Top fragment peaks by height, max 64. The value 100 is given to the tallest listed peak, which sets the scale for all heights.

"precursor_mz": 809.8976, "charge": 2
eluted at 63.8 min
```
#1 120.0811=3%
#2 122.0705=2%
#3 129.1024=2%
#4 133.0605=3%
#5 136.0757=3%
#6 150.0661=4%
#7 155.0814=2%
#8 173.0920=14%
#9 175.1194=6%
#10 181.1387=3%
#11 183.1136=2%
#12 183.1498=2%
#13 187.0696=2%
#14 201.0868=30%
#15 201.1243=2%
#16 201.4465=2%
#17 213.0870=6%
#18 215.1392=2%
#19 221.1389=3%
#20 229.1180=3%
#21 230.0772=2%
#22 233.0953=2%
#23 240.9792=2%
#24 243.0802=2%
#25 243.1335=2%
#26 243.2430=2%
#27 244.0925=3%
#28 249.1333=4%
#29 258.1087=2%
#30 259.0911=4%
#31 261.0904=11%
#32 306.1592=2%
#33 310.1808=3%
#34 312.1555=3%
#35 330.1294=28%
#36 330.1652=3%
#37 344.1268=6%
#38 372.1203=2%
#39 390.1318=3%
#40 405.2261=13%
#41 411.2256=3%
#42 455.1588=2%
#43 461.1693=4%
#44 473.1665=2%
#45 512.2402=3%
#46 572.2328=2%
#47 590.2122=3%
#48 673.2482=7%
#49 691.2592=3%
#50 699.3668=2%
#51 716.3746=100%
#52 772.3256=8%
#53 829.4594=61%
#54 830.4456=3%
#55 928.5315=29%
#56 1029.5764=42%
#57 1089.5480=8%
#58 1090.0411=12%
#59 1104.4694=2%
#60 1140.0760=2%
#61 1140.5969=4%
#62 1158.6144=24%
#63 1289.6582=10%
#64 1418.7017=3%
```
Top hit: AEEMETVIPVDVMR, very high
Modifications: none | Chemical formula: C68H115N17O24S2 | Intensity explained: 78% | Cleavages seen: 10 of 13 | Source protein: Parkinson disease protein 7 (PARK7, Q99497) | Protein positions: 14-27 | Taxon: Homo sapiens | Precursor neutral mass: 1617.781 Da | Residues whose order the peaks leave open: A1-E2, P9-D11
Peak assignments: 175.12 y1 | 306.16 y2 | 405.23 y3 | 716.37 y6 | 829.46 y7 | 928.53 y8 | 1029.58 y9 | 1158.61 y10 | 1289.66 y11 | 1418.70 y12 | 201.09 b2 | 330.13 b3 | 461.17 b4 | 590.21 b5 | 691.26 b6 | 1140.60 y10-H2O | 673.25 b6-H2O | 173.09 a2 | 183.11 internal TV-H2O | 201.12 internal TV | 233.10 internal EM-CO | 243.08 internal EM-H2O | 259.09 internal EE | 261.09 internal EM | 312.16 internal PVD | 330.17 internal ETV | 372.12 internal EEM-H2O | 390.13 internal EEM | 411.23 internal PVDV

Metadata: organism=Homo sapiens. Experimental condition: strain: HCA2-hTert; material: primary fibroblasts; genotype: ATG7 knockout; treatment: heavy SILAC labeling (13C6 Arg, 13C6 Lys); time: 4 days of labeling; medium: SILAC MEM with 15% dialyzed FBS; setting: confluent quiescent culture. Fragment ions were generated by HCD.